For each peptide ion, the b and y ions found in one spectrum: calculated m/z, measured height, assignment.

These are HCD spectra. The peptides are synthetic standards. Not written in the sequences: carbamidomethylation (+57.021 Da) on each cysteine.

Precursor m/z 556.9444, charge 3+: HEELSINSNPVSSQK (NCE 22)
• 147.1128 : 1 (y1)
• 298.6374 : 1 (b5^2+)
• 323.1819 : 34 (y6^2+)
• 355.1794 : 4 (b6^2+)
• 362.2034 : 4 (y3)
• 380.2034 : 7 (y7^2+)
• 412.2009 : 14 (b7^2+)
• 423.7194 : 7 (y8^2+)
• 449.2354 : 14 (y4)
• 455.7169 : 18 (b8^2+)
• 480.7409 : 8 (y9^2+)
• 509.2354 : 7 (b4)
• 512.7383 : 5 (b9^2+)
• 537.2829 : 3 (y10^2+)
• 548.3038 : 7 (y5)
• 561.2647 : 4 (b10^2+)
• 596.2675 : 36 (b5)
• 610.7990 : 3 (b11^2+)
• 645.3566 : 100 (y6)
• 654.3149 : 1 (b12^2+)
• 709.3515 : 25 (b6)
• 759.3995 : 15 (y7)
• 823.3945 : 21 (b7)
• 846.4316 : 15 (y8)
• 910.4265 : 8 (b8)
• 960.4745 : 12 (y9)
• 1024.4694 : 12 (b9)

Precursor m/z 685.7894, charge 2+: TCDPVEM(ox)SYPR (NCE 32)
• 175.1190 : 4 (y1)
• 262.0856 : 43 (b2)
• 272.1717 : 26 (y2)
• 377.1125 : 40 (b3)
• 435.2350 : 7 (y3)
• 474.1653 : 3 (b4)
• 497.7368 : 46 (y8^2+)
• 522.2671 : 12 (y4)
• 555.2502 : 6 (y9^2+)
• 573.2337 : 3 (b5)
• 635.2656 : 2 (y10^2+)
• 669.3025 : 14 (y5)
• 702.2763 : 2 (b6)
• 798.3451 : 28 (y6)
• 849.3117 : 1 (b7)
• 897.4135 : 12 (y7)
• 994.4662 : 100 (y8)
• 1109.4932 : 54 (y9)

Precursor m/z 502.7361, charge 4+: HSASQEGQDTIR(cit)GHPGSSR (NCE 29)
• 175.1190 : 2 (y1)
• 225.0982 : 5 (b2)
• 252.1323 : 20 (y5^2+)
• 296.1353 : 3 (b3)
• 320.6379 : 3 (b6^2+)
• 349.1486 : 1 (b7^2+)
• 383.1674 : 4 (b4)
• 406.2045 : 5 (y4)
• 427.7150 : 1 (y8^2+)
• 484.2570 : 3 (y9^2+)
• 503.2572 : 100 (y5)
• 511.2259 : 10 (b5)
• 534.7809 : 4 (y10^2+)
• 571.6031 : 2 (y16^3+)
• 592.2944 : 12 (y11^2+)
• 640.2686 : 5 (b6)
• 656.3237 : 5 (y12^2+)
• 684.8344 : 14 (y13^2+)
• 697.3376 : 6 (y7)
• 749.3557 : 5 (y14^2+)
• 753.3400 : 6 (b14^2+)

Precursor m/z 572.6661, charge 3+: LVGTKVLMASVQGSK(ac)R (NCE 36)
• 175.1190 : 25 (y1)
• 213.1598 : 20 (b2)
• 270.1812 : 2 (b3)
• 309.1719 : 2 (y5^2+)
• 345.2245 : 3 (y2)
• 432.2565 : 10 (y3)
• 489.2780 : 99 (y4)
• 499.3239 : 7 (b5)
• 598.3923 : 10 (b6)
• 617.3365 : 100 (y5)
• 711.4763 : 12 (b7)
• 716.4050 : 17 (y6)
• 771.4396 : 2 (b15^2+)
• 803.4370 : 23 (y7)
• 842.5168 : 11 (b8)
• 874.4741 : 21 (y8)
• 913.5540 : 7 (b9)
• 1000.5859 : 9 (b10)
• 1005.5146 : 14 (y9)
• 1118.5986 : 15 (y10)
• 1217.6671 : 6 (y11)